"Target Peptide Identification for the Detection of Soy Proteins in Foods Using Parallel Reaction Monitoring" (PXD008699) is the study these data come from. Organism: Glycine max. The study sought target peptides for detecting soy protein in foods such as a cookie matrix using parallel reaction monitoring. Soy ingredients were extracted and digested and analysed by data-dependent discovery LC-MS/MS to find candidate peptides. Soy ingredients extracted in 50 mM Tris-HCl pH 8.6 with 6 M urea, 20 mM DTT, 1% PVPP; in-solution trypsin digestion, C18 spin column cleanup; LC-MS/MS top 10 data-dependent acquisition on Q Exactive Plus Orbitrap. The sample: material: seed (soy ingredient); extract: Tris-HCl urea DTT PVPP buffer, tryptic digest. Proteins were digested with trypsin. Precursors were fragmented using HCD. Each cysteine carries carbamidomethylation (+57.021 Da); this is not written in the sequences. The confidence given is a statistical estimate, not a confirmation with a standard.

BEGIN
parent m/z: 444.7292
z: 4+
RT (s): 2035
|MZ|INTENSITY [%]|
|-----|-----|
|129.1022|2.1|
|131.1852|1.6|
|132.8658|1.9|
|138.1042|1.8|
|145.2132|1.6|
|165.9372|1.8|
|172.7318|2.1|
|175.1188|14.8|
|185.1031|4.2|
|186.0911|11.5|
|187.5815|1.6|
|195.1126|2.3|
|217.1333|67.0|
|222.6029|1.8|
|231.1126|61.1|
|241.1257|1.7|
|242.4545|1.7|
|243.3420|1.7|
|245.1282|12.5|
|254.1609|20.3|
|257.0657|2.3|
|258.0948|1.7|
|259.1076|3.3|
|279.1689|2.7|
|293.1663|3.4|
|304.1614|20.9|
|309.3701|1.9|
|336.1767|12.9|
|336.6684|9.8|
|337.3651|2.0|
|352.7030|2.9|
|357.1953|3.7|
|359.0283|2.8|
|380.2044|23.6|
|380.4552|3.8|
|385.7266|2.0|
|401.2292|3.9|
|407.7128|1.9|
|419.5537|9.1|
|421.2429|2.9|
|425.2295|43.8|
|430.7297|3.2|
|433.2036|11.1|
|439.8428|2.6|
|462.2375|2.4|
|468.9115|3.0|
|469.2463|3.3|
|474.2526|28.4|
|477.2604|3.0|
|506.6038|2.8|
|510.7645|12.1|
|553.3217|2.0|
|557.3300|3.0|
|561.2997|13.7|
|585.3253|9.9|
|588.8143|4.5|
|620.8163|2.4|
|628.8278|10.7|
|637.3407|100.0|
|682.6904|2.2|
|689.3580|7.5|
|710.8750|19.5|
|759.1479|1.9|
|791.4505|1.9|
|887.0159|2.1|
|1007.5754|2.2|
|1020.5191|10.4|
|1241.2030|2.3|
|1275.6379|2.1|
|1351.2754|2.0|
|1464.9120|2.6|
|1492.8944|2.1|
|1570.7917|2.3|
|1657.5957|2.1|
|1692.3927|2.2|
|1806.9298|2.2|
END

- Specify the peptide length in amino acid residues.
  14 residues.

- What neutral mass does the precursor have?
  Applying (m/z − 1.00728) × 4 yields 1774.888 Da.

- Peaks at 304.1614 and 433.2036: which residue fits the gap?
  Subtraction gives 129.0422, which matches the residue mass of glutamate (E) (129.0426).

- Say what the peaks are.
  y1 +R = 175.1188, y2 +E = 304.1614, y3 +E = 433.2036, y4 +K = 561.2997, y5 +Q = 689.3580, y7^2 +PH = 462.2375, y8 +P = 1020.5191, y8^2 = 510.7645, y9^2 +R = 588.8143, y10^2 +P = 637.3407, y10^3 = 425.2295, y11^2 +F = 710.8750, y11^3 = 474.2526, y12^3 +P = 506.6038, y12^4 = 380.2044, b2 +[Gln->pyro-Glu]-QF = 259.1076, y5-18^2 = 336.1767, y5-17^2 = 336.6684, y10-17^2 = 628.8278, a2 = 231.1126, int PP = 195.1126, int FP-28 = 217.1333, int FP = 245.1282, int PR = 254.1609, int FPR = 401.2292, int PRPPH = 585.3253, y12^4 13C = 380.4552

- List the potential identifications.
  [Gln->pyro-Glu]-QFPFPRPPHQKEER
Chance of being right: 0.99